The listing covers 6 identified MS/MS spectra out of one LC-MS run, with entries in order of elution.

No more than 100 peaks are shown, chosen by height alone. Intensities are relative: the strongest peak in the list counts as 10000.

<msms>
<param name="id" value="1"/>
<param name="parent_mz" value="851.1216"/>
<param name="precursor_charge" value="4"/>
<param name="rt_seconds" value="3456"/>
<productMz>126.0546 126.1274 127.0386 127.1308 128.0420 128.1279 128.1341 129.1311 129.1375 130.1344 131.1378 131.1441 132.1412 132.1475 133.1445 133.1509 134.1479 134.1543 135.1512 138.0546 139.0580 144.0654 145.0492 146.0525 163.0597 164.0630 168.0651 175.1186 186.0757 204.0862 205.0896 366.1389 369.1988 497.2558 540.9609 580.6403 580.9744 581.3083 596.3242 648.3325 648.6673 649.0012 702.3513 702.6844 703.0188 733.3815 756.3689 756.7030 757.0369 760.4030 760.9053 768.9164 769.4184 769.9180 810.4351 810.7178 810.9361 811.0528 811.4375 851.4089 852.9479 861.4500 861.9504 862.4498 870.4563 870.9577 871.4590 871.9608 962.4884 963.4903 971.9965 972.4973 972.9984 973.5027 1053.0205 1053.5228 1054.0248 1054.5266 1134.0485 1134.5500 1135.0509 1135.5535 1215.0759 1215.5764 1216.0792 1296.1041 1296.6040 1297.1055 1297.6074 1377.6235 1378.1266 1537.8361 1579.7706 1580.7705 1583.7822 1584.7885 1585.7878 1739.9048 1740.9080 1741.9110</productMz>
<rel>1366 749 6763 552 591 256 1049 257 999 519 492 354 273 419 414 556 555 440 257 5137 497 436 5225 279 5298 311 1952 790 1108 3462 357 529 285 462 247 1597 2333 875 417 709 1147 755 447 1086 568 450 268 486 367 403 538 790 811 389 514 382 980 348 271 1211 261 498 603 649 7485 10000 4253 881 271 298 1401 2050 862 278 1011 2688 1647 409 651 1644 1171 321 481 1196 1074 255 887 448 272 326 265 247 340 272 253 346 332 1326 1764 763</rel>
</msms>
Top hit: (+304.21)-GN(+1864.63)VTQHVQGHR
Certainty: highly likely
Taxon: Homo sapiens
Assigned peaks: tag reporter at 126.13 | tag reporter at 127.13 | tag reporter at 128.13 | tag reporter at 128.13 | tag reporter at 129.13 | tag reporter at 129.14 | tag reporter at 130.13 | tag reporter at 131.14 | tag reporter at 131.14 | tag reporter at 132.14 | tag reporter at 132.15 | tag reporter at 133.14 | tag reporter at 133.15 | tag reporter at 134.15 | tag reporter at 134.15 | tag reporter at 135.15 | oxonium HexNAc fragment at 138.05 | oxonium HexNAc fragment 13C at 139.06 | oxonium HexNAc fragment at 144.07 | oxonium HexNAc-2H2O at 168.07 | y1 at 175.12 | oxonium HexNAc-H2O at 186.08 | oxonium HexNAc at 204.09 | oxonium HexNAc 13C at 205.09 | oxonium HexHexNAc at 366.14 | y3 at 369.20 | y4 at 497.26 | Y1 3+ at 580.64 | Y1 3+ 13C at 580.97 | Y1 3+ 13C2 at 581.31 | y5 at 596.32 | Y2 3+ at 648.33 | Y2 3+ 13C at 648.67 | Y2 3+ 13C2 at 649.00 | Y3 3+ at 702.35 | Y3 3+ 13C at 702.68 | Y3 3+ 13C2 at 703.02 | y6 at 733.38 | Y4 3+ at 756.37 | Y4 3+ 13C at 756.70 | Y4 3+ 13C2 at 757.04 | Y0 2+ at 768.92 | Y0 2+ 13C at 769.42 | Y0 2+ 13C2 at 769.92 | Y1 2+ at 870.46 | Y1 2+ 13C at 870.96 | Y1 2+ 13C2 at 871.46 | Y1 2+ 13C3 at 871.96 | y8 at 962.49 | y8 13C at 963.49 | Y2 2+ at 972.00 | Y2 2+ 13C at 972.50 | Y2 2+ 13C2 at 973.00 | Y2 2+ 13C3 at 973.50 | Y3 2+ at 1053.02 | Y4 2+ at 1134.05 | Y4 2+ 13C at 1134.55 | Y4 2+ 13C2 at 1135.05 | Y4 2+ 13C3 at 1135.55 | Y5 2+ at 1215.08 | Y5 2+ 13C at 1215.58 | Y5 2+ 13C2 at 1216.08 | Y1 at 1739.90 | Y1 13C at 1740.91 | Y1 13C2 at 1741.91

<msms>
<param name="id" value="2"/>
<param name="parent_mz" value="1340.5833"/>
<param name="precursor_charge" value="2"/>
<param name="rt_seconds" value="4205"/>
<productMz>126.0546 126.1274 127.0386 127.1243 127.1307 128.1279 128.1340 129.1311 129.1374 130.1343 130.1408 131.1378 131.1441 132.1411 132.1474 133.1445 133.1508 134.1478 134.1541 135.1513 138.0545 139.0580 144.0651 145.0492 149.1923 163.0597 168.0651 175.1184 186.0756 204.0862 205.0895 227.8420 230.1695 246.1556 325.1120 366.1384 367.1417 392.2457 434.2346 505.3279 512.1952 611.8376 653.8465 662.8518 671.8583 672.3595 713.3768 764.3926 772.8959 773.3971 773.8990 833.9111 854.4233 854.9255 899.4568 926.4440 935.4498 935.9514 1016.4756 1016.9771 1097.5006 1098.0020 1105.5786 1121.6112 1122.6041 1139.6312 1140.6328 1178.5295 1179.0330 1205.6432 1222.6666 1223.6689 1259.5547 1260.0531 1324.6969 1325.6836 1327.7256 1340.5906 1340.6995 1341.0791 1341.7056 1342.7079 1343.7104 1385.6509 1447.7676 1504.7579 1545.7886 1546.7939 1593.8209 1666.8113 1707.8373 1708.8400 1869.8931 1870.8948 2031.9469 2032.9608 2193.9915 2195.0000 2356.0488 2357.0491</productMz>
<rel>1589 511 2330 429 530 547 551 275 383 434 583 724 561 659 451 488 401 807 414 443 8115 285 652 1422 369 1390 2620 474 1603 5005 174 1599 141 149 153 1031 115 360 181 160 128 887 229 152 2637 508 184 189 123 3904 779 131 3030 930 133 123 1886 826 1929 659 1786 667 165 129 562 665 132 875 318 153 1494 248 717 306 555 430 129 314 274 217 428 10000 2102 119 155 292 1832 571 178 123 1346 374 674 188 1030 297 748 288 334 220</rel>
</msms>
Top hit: (+304.21)-SLSNSTAR plus an N-glycan near 1541 Da; its composition is open
Certainty: highly likely
Assigned peaks: tag reporter at 126.13 | tag reporter at 127.12 | tag reporter at 127.13 | tag reporter at 128.13 | tag reporter at 128.13 | tag reporter at 129.13 | tag reporter at 129.14 | tag reporter at 130.13 | tag reporter at 130.14 | tag reporter at 131.14 | tag reporter at 131.14 | tag reporter at 132.14 | tag reporter at 132.15 | tag reporter at 133.14 | tag reporter at 133.15 | tag reporter at 134.15 | tag reporter at 134.15 | tag reporter at 135.15 | oxonium HexNAc fragment at 138.05 | oxonium HexNAc fragment 13C at 139.06 | oxonium HexNAc fragment at 144.07 | oxonium HexNAc-2H2O at 168.07 | y1 at 175.12 | oxonium HexNAc-H2O at 186.08 | oxonium HexNAc at 204.09 | oxonium HexNAc 13C at 205.09 | y2 at 246.16 | oxonium HexHexNAc at 366.14 | oxonium HexHexNAc 13C at 367.14 | b1 at 392.25 | y4 at 434.23 | b2 at 505.33 | Y1 2+ at 671.86 | Y1 2+ 13C at 672.36 | Y2 2+ at 773.40 | Y2 2+ 13C at 773.90 | Y3 2+ at 854.42 | Y3 2+ 13C at 854.93 | Y4 2+ at 935.45 | Y4 2+ 13C at 935.95 | Y5 2+ at 1016.48 | Y5 2+ 13C at 1016.98 | Y0 at 1139.63 | Y0 13C at 1140.63 | precursor 2+ at 1340.59 | Y1 at 1342.71 | Y1 13C at 1343.71 | Y2 at 1545.79 | Y2 13C at 1546.79 | Y3 at 1707.84 | Y3 13C at 1708.84 | Y4 at 1869.89 | Y4 13C at 1870.89 | Y5 at 2031.95 | Y5 13C at 2032.96

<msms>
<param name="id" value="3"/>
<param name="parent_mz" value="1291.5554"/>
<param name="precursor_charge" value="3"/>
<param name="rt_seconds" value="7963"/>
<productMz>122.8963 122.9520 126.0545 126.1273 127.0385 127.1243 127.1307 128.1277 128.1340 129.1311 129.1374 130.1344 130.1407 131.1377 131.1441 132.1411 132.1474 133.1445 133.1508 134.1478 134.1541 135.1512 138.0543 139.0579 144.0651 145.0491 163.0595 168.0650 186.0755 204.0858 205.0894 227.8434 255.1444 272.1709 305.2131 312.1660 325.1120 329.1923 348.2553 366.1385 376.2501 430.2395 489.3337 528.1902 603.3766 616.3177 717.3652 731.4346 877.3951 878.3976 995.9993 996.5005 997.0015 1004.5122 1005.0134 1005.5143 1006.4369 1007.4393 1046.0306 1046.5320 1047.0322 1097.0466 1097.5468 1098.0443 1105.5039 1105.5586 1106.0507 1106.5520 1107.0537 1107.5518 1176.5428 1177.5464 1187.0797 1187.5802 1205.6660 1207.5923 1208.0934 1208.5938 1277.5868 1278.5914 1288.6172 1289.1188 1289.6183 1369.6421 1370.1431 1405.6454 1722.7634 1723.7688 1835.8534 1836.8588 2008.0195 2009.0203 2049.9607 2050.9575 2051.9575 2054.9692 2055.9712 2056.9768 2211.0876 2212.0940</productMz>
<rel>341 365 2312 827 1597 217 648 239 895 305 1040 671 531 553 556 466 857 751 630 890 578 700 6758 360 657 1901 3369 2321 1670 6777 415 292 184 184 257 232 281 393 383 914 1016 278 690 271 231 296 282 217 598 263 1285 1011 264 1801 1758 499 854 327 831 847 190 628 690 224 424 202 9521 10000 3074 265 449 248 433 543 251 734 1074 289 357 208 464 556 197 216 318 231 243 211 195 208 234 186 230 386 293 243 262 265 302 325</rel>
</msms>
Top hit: (+304.21)-AIN(+1864.63)QTAVEC(+57.02)TWTGPR
Certainty: highly likely
Taxon: Homo sapiens
Assigned peaks: tag reporter at 126.13 | tag reporter at 127.12 | tag reporter at 127.13 | tag reporter at 128.13 | tag reporter at 128.13 | tag reporter at 129.13 | tag reporter at 129.14 | tag reporter at 130.13 | tag reporter at 130.14 | tag reporter at 131.14 | tag reporter at 131.14 | tag reporter at 132.14 | tag reporter at 132.15 | tag reporter at 133.14 | tag reporter at 133.15 | tag reporter at 134.15 | tag reporter at 134.15 | tag reporter at 135.15 | oxonium HexNAc fragment at 138.05 | oxonium HexNAc fragment 13C at 139.06 | oxonium HexNAc fragment at 144.07 | oxonium HexNAc-2H2O at 168.07 | oxonium HexNAc-H2O at 186.08 | oxonium HexNAc at 204.09 | oxonium HexNAc 13C at 205.09 | y2-NH3 at 255.14 | y2 at 272.17 | cleaved tag at 305.21 | y3-NH3 at 312.17 | y3 at 329.19 | a1 at 348.26 | oxonium HexHexNAc at 366.14 | b1 at 376.25 | y4 at 430.24 | b2 at 489.33 | oxonium Hex2HexNAc at 528.19 | b3 at 603.38 | y5 at 616.32 | y6 at 717.37 | b4 at 731.43 | y7 at 877.40 | y7 13C at 878.40 | Y0 2+ at 1004.51 | Y0 2+ 13C at 1005.01 | Y0 2+ 13C2 at 1005.51 | y8 at 1006.44 | y8 13C at 1007.44 | y9 at 1105.50 | Y1 2+ at 1106.05 | Y1 2+ 13C at 1106.55 | Y1 2+ 13C2 at 1107.05 | Y1 2+ 13C3 at 1107.55 | y10 at 1176.54 | y10 13C at 1177.55 | Y2 2+ at 1207.59 | Y2 2+ 13C at 1208.09 | Y2 2+ 13C2 at 1208.59 | y11 at 1277.59 | y11 13C at 1278.59 | Y3 2+ at 1288.62 | Y3 2+ 13C at 1289.12 | Y3 2+ 13C2 at 1289.62 | Y4 2+ at 1369.64 | Y4 2+ 13C at 1370.14 | y12 at 1405.65 | Y0 at 2008.02 | Y0 13C at 2009.02 | Y1 at 2211.09 | Y1 13C at 2212.09

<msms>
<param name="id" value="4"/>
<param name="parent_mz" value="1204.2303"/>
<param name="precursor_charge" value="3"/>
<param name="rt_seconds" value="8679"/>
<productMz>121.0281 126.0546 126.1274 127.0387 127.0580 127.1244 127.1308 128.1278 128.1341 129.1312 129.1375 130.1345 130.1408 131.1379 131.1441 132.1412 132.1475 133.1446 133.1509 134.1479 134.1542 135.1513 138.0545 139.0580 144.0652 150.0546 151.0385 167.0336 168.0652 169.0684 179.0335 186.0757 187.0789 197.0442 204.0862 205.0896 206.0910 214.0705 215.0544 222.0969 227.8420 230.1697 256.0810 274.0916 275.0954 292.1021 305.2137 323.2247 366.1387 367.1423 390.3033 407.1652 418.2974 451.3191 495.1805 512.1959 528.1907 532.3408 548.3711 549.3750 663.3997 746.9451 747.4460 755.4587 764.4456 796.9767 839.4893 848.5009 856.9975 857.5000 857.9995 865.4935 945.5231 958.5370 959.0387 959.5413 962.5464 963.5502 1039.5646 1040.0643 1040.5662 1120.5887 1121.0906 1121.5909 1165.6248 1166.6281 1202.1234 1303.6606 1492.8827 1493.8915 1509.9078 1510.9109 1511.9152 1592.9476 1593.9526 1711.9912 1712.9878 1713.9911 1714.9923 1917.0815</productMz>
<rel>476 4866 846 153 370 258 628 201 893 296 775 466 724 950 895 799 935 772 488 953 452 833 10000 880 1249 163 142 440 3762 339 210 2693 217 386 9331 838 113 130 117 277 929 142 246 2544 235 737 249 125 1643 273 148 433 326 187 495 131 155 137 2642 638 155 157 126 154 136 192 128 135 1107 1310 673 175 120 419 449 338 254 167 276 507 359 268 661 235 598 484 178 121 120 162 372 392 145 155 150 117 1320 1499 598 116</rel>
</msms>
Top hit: (+304.21)-LN(+2100.76)LTTDPK(+304.21)
Certainty: highly likely
Taxon: Homo sapiens
Assigned peaks: tag reporter at 126.13 | tag reporter at 127.12 | tag reporter at 127.13 | tag reporter at 128.13 | tag reporter at 128.13 | tag reporter at 129.13 | tag reporter at 129.14 | tag reporter at 130.13 | tag reporter at 130.14 | tag reporter at 131.14 | tag reporter at 131.14 | tag reporter at 132.14 | tag reporter at 132.15 | tag reporter at 133.14 | tag reporter at 133.15 | tag reporter at 134.15 | tag reporter at 134.15 | tag reporter at 135.15 | oxonium HexNAc fragment at 138.05 | oxonium HexNAc fragment 13C at 139.06 | oxonium HexNAc fragment at 144.07 | oxonium HexNAc-2H2O at 168.07 | oxonium HexNAc-2H2O 13C at 169.07 | oxonium HexNAc-H2O at 186.08 | oxonium HexNAc-H2O 13C at 187.08 | oxonium HexNAc at 204.09 | oxonium HexNAc 13C at 205.09 | oxonium HexNAc 13C2 at 206.09 | oxonium NeuAc-H2O at 274.09 | oxonium NeuAc-H2O 13C at 275.10 | oxonium NeuAc at 292.10 | cleaved tag at 305.21 | oxonium HexHexNAc at 366.14 | oxonium HexHexNAc 13C at 367.14 | a1 at 390.30 | b1 at 418.30 | y1 at 451.32 | oxonium HexHexNAcFuc at 512.20 | oxonium Hex2HexNAc at 528.19 | b2 at 532.34 | y2 at 548.37 | y2 13C at 549.38 | y3 at 663.40 | Y0 2+ at 755.46 | y4 at 764.45 | Y1 2+ at 857.00 | Y1 2+ 13C at 857.50 | Y1 2+ 13C2 at 858.00 | y5 at 865.49 | b6-NH3 at 945.52 | Y2 2+ at 958.54 | Y2 2+ 13C at 959.04 | Y2 2+ 13C2 at 959.54 | b6 at 962.55 | b6 13C at 963.55 | Y3 2+ at 1039.56 | Y3 2+ 13C at 1040.06 | Y3 2+ 13C2 at 1040.57 | Y4 2+ at 1120.59 | Y4 2+ 13C at 1121.09 | Y4 2+ 13C2 at 1121.59 | Y0 at 1509.91 | Y0 13C at 1510.91 | Y0 13C2 at 1511.92 | Y1 at 1712.99 | Y1 13C at 1713.99 | Y1 13C2 at 1714.99

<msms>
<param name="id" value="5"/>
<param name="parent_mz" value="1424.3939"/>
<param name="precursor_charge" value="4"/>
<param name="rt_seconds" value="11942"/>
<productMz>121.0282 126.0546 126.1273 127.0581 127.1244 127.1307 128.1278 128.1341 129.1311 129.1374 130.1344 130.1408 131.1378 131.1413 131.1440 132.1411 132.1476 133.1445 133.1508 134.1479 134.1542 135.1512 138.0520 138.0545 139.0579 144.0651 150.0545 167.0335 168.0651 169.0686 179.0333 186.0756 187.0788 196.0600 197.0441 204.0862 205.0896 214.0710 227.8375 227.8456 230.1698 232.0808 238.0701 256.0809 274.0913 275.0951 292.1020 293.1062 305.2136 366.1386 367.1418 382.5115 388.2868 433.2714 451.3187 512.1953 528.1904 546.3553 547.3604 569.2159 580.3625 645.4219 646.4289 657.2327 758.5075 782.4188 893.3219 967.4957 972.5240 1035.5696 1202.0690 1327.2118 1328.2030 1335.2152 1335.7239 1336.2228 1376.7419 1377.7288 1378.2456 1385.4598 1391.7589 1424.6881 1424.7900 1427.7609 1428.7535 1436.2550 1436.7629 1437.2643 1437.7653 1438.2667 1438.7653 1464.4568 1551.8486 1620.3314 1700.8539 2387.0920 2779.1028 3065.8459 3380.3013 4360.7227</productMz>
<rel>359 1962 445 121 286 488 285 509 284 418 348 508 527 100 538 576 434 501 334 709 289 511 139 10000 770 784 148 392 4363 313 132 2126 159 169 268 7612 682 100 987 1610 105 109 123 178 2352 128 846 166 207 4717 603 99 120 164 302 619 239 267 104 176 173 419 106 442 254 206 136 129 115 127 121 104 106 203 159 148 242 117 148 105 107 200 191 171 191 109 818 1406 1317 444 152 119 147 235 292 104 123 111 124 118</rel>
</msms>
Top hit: (+304.21)-QLVLNLTGNTLC(+57.02)AGGASDEK(+304.21) carrying about 3024 Da of N-glycan of unsettled composition, taking the precursor as the M+1 isotope peak
Certainty: highly likely
Assigned peaks: tag reporter at 126.13 | tag reporter at 127.12 | tag reporter at 127.13 | tag reporter at 128.13 | tag reporter at 128.13 | tag reporter at 129.13 | tag reporter at 129.14 | tag reporter at 130.13 | tag reporter at 130.14 | tag reporter at 131.14 | tag reporter at 131.14 | tag reporter at 131.14 | tag reporter at 132.14 | tag reporter at 132.15 | tag reporter at 133.14 | tag reporter at 133.15 | tag reporter at 134.15 | tag reporter at 134.15 | tag reporter at 135.15 | oxonium HexNAc fragment at 138.05 | oxonium HexNAc fragment 13C at 139.06 | oxonium HexNAc fragment at 144.07 | oxonium HexNAc-2H2O at 168.07 | oxonium HexNAc-2H2O 13C at 169.07 | oxonium HexNAc-H2O at 186.08 | oxonium HexNAc-H2O 13C at 187.08 | oxonium HexNAc at 204.09 | oxonium HexNAc 13C at 205.09 | oxonium NeuAc-H2O at 274.09 | oxonium NeuAc-H2O 13C at 275.10 | oxonium NeuAc at 292.10 | oxonium NeuAc 13C at 293.11 | cleaved tag at 305.21 | oxonium HexHexNAc at 366.14 | oxonium HexHexNAc 13C at 367.14 | b1 at 433.27 | y1 at 451.32 | oxonium HexHexNAcFuc at 512.20 | oxonium Hex2HexNAc at 528.19 | b2 at 546.36 | b2 13C at 547.36 | y2 at 580.36 | b3 at 645.42 | b3 13C at 646.43 | oxonium HexHexNAcNeuAc at 657.23 | b4 at 758.51 | y4 at 782.42 | y7 at 967.50 | Y0 2+ at 1335.22 | Y0 2+ 13C at 1335.72 | Y0 2+ 13C2 at 1336.22 | Y1 2+ at 1436.76 | Y1 2+ 13C at 1437.26 | Y1 2+ 13C2 at 1437.77 | Y1 2+ 13C3 at 1438.27

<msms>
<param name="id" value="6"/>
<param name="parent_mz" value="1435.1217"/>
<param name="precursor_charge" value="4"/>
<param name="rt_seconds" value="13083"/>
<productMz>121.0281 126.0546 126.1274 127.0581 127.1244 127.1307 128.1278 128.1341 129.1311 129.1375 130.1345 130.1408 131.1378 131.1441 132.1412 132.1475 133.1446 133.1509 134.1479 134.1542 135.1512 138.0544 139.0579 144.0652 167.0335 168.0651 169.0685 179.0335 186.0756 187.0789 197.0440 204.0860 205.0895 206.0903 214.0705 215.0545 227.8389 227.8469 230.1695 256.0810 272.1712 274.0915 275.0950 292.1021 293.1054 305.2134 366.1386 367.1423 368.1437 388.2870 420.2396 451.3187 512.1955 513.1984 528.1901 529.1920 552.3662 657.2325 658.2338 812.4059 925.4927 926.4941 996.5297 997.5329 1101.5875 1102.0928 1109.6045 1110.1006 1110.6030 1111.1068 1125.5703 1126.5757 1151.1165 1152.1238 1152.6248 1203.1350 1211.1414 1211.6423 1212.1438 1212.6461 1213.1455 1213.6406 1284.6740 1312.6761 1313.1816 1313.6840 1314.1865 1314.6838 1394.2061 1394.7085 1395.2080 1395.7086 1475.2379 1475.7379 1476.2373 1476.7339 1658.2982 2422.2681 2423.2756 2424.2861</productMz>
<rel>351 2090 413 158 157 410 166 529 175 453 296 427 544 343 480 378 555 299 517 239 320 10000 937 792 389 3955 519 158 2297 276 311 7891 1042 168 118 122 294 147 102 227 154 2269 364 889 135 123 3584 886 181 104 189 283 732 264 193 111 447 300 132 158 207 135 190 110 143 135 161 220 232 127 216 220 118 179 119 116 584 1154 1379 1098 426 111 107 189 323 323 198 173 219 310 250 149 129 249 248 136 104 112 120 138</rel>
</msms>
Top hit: (+304.21)-DASSFLAEWQNITK(+304.21) carrying about 3518 Da of N-glycan of unsettled composition, taking the precursor as the M+1 isotope peak
Certainty: highly likely
Assigned peaks: tag reporter at 126.13 | tag reporter at 127.12 | tag reporter at 127.13 | tag reporter at 128.13 | tag reporter at 128.13 | tag reporter at 129.13 | tag reporter at 129.14 | tag reporter at 130.13 | tag reporter at 130.14 | tag reporter at 131.14 | tag reporter at 131.14 | tag reporter at 132.14 | tag reporter at 132.15 | tag reporter at 133.14 | tag reporter at 133.15 | tag reporter at 134.15 | tag reporter at 134.15 | tag reporter at 135.15 | oxonium HexNAc fragment at 138.05 | oxonium HexNAc fragment 13C at 139.06 | oxonium HexNAc fragment at 144.07 | oxonium HexNAc-2H2O at 168.07 | oxonium HexNAc-2H2O 13C at 169.07 | oxonium HexNAc-H2O at 186.08 | oxonium HexNAc-H2O 13C at 187.08 | oxonium HexNAc at 204.09 | oxonium HexNAc 13C at 205.09 | oxonium HexNAc 13C2 at 206.09 | oxonium NeuAc-H2O at 274.09 | oxonium NeuAc-H2O 13C at 275.10 | oxonium NeuAc at 292.10 | oxonium NeuAc 13C at 293.11 | cleaved tag at 305.21 | oxonium HexHexNAc at 366.14 | oxonium HexHexNAc 13C at 367.14 | oxonium HexHexNAc 13C2 at 368.14 | b1 at 420.24 | y1 at 451.32 | oxonium HexHexNAcFuc at 512.20 | oxonium HexHexNAcFuc 13C at 513.20 | oxonium Hex2HexNAc at 528.19 | oxonium Hex2HexNAc 13C at 529.19 | y2 at 552.37 | oxonium HexHexNAcNeuAc at 657.23 | oxonium HexHexNAcNeuAc 13C at 658.23 | b5 at 812.41 | b6 at 925.49 | b6 13C at 926.49 | b7 at 996.53 | b7 13C at 997.53 | Y0 2+ at 1109.60 | Y0 2+ 13C at 1110.10 | Y0 2+ 13C2 at 1110.60 | Y0 2+ 13C3 at 1111.11 | b8 at 1125.57 | b8 13C at 1126.58 | Y1 2+ at 1211.14 | Y1 2+ 13C at 1211.64 | Y1 2+ 13C2 at 1212.14 | Y1 2+ 13C3 at 1212.65 | Y2 2+ at 1312.68 | Y2 2+ 13C at 1313.18 | Y2 2+ 13C2 at 1313.68 | Y2 2+ 13C3 at 1314.19

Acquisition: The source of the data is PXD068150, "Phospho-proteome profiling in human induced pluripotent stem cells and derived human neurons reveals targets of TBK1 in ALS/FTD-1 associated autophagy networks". The sample was prepared from Homo sapiens. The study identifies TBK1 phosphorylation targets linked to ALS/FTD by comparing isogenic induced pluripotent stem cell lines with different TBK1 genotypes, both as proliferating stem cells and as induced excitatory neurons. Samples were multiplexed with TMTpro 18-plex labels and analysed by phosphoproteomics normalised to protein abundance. Recorded for this sample: method: TMTpro 18-plex, Orbitrap HCD MS2. Protease for the digest: trypsin. Precursors were fragmented using HCD.